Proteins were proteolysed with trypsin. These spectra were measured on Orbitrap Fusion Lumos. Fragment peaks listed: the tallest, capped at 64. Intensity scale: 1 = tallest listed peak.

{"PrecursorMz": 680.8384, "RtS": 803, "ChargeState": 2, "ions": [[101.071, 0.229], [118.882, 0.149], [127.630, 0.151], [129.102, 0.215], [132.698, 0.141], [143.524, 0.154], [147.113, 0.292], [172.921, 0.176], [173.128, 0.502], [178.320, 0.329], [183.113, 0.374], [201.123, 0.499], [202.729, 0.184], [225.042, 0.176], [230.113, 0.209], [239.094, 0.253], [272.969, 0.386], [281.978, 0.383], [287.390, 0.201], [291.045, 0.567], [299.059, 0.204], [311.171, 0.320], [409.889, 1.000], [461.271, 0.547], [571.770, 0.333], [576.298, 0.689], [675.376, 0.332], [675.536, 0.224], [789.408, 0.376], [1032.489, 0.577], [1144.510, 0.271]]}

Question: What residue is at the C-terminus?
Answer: Lysine, i.e. K.

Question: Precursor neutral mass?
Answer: 1359.662 Da = 2 × (m/z − 1.00728).

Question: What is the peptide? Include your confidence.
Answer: VTQNENVDSQVK, 99%

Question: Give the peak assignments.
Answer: immonium Q = 101.07, y(1)-H2O = 129.10, y(1) = 147.11, a(2) = 173.13, b(2)-H2O = 183.11, b(2) = 201.12, int TQ = 230.11, b(3)-H2O = 311.17, y(4) = 461.27, y(10)-H2O^2 = 571.77, y(5) = 576.30, y(7) = 789.41, y(9) = 1032.49

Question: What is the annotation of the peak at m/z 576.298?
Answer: What appears at m/z 576.298 is y(5), namely the last 5 residues (DSQVK), charge 1+.

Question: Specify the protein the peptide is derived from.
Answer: Intracellular hyaluronan-binding protein 4.S (habp4.S, Q6NRY1), residues 108 to 119 (shared; other genes: 1).

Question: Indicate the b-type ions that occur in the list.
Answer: b2.